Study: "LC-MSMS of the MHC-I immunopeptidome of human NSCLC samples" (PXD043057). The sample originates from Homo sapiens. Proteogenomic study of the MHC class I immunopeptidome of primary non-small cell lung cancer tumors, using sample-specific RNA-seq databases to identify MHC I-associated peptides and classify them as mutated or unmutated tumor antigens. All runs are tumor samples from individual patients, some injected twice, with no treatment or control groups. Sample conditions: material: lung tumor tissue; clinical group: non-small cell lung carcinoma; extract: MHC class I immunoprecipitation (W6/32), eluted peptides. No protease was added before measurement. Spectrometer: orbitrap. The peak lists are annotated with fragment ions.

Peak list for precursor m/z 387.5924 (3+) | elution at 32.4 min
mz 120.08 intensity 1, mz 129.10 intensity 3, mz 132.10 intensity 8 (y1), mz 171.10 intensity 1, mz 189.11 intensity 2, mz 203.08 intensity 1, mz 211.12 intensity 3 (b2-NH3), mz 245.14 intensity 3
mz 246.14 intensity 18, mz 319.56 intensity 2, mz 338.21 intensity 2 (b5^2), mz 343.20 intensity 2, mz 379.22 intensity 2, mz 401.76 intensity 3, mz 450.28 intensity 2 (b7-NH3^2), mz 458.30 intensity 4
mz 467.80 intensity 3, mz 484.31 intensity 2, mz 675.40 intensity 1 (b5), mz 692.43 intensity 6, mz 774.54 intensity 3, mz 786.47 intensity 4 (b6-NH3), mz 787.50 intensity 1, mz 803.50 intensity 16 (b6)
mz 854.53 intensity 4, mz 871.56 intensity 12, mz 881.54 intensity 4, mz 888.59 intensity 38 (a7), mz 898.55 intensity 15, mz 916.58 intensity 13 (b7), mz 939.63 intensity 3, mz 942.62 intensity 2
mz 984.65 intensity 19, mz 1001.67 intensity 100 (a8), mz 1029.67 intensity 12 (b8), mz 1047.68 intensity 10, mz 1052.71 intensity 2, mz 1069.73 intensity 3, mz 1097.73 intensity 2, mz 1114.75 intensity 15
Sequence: ARYKRKLLI
Probability correct: 0.99
Close rivals: none close
Share of listed intensity explained: 57%; Protein match: Histone RNA hairpin-binding protein (SLBP, Q14493); Order not fixed by the main ion series: A1-R5